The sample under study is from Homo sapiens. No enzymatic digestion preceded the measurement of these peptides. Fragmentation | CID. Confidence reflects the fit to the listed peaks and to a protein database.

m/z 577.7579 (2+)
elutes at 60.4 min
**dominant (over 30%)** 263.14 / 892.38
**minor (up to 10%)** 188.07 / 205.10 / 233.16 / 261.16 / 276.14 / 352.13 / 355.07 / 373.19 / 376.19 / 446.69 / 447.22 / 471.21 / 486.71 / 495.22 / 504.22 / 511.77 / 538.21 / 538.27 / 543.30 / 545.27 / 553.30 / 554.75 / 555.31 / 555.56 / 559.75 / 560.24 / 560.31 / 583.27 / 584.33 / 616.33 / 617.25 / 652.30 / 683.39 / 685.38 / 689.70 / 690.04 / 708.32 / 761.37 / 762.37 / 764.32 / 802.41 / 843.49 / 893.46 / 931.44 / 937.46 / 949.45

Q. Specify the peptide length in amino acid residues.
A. It has 9 residues.

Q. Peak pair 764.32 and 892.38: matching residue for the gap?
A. Taking the difference yields 128.06, in agreement with glutamine (Q), residue mass 128.06.

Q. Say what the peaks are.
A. 892.38: b7; 263.14: y2; 495.22: b8++; 764.32: b6; 617.25: b5; 446.69: b7++; 538.27: y4; 276.14: FQ internal; 486.71: b8-NH3++; 373.19: y3-H2O

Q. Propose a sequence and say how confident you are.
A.
* NFHAM(ox)FQPF [99%]